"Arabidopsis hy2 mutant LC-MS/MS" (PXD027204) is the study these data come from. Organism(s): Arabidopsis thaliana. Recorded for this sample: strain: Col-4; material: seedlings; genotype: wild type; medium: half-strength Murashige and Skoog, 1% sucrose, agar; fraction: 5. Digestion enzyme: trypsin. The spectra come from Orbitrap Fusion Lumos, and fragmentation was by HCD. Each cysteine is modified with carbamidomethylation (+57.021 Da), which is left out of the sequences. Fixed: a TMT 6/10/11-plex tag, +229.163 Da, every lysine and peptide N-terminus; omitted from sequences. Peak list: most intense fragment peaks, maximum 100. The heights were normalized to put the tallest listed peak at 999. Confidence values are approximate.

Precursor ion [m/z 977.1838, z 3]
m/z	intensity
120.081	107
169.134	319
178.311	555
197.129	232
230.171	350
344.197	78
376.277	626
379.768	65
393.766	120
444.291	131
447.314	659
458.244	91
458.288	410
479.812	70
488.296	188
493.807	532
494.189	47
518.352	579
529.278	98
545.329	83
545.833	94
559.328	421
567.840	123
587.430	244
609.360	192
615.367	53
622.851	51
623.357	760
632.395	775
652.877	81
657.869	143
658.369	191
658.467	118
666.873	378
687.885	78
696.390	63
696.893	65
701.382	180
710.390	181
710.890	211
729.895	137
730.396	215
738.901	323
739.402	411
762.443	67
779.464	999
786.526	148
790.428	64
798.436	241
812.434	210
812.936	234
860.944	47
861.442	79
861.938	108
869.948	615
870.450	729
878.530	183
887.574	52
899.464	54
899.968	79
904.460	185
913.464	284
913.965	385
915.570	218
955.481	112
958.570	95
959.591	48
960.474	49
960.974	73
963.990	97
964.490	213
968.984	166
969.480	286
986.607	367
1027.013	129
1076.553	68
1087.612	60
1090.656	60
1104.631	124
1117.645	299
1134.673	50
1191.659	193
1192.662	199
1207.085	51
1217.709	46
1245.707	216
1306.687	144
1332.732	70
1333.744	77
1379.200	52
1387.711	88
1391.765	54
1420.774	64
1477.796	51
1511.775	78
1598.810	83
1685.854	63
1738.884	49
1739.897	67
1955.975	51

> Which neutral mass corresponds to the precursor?
Computed: 2928.530 Da. Method: (m/z − 1.00728) × 3.

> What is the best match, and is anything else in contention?
KAQEAMQSSGFDSEPVFNAAK
Estimated probability: 0.99

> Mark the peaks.
y5 = 779.464; y4 = 632.395; b7^2+ = 623.357; b12^2+ isotope = 870.450; y2 = 447.314; y1 = 376.277; b12^2+ = 869.948; y3 = 518.352; b5^2+ = 493.807; b6^2+ = 559.328; b10^2+ isotope = 739.402; b4^2+ = 458.288; b13^2+ isotope = 913.965; b8^2+ = 666.873; b5 = 986.607; intact tag = 230.171; b10^2+ = 738.901; int PV-CO = 169.134; b6 = 1117.645; b14-NH3^2+ = 969.480; b13^2+ = 913.464; b1 = 587.430; b11^2+ isotope = 812.936; int PV = 197.129; b4 = 915.570; b7 = 1245.707; b10-H2O^2+ isotope = 730.396; b9^2+ isotope = 710.890; b11^2+ = 812.434; y9 isotope = 1192.662; y9 = 1191.659; b8-H2O^2+ isotope = 658.369; y7^2+ = 488.296; b13-H2O^2+ = 904.460; y6 = 878.530; b9^2+ = 710.390; b9-H2O^2+ = 701.382; b14-H2O^2+ = 968.984; b3 = 786.526; y10 = 1306.687; b8-H2O^2+ = 657.869; b10-H2O^2+ = 729.895; y8 = 1104.631; b3^2+ = 393.766; b2 = 658.467; b12-NH3^2+ isotope = 861.938; immonium F = 120.081; int PVFNA = 529.278; int PVFN = 458.244; b12-NH3^2+ = 861.442; int PVF = 344.197; b8 isotope = 1333.744; b8 = 1332.732; b12 isotope = 1739.897; y5-NH3 = 762.443; y4-NH3 = 615.367; a4 = 887.574; b12 = 1738.884; b12-H2O^2+ = 860.944; a7 = 1217.709

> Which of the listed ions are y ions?
y1, y2, y3, y4, y5, y6, y7, y8, y9 and y10.

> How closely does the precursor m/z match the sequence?
Computed m/z 977.1826, giving +1.2 ppm error.

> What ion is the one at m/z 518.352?
Identity of m/z 518.352: y3 - the last 3 residues (AAK), charge 1+.

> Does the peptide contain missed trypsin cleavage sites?
Number missed: 1, directly after K1.